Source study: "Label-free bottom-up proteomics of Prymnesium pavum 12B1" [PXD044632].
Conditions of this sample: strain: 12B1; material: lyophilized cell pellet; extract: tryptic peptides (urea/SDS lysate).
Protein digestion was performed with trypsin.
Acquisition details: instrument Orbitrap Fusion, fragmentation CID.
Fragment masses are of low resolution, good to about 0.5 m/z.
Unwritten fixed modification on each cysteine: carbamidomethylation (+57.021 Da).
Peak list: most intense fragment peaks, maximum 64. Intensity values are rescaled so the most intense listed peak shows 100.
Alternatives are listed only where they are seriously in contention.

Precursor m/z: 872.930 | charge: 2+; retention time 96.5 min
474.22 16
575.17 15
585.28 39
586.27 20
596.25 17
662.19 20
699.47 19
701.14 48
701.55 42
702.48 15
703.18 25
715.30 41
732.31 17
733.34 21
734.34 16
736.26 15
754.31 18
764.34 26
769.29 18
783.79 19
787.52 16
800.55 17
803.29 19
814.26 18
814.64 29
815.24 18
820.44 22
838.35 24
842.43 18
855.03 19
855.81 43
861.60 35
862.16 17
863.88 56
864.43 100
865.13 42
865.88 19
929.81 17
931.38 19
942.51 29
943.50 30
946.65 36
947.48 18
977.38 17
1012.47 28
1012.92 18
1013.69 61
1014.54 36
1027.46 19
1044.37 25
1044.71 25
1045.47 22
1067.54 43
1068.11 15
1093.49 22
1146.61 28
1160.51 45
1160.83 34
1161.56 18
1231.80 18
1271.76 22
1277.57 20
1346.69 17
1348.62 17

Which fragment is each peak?
474.22  y4
585.28  b6
586.27  b6 iso1
701.14  y6
715.30  b7-17
732.31  b7
787.52  y14^2
803.29  b8
814.64  y7
863.88  p-18^2
931.38  b9
942.51  y8
1013.69  y9
1014.54  y9 iso1
1027.46  b10-17
1044.71  b10
1160.51  y10
1231.80  y11
1271.76  b12
1346.69  y12

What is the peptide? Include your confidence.
NGLNDAFAQINLDSPR (firm)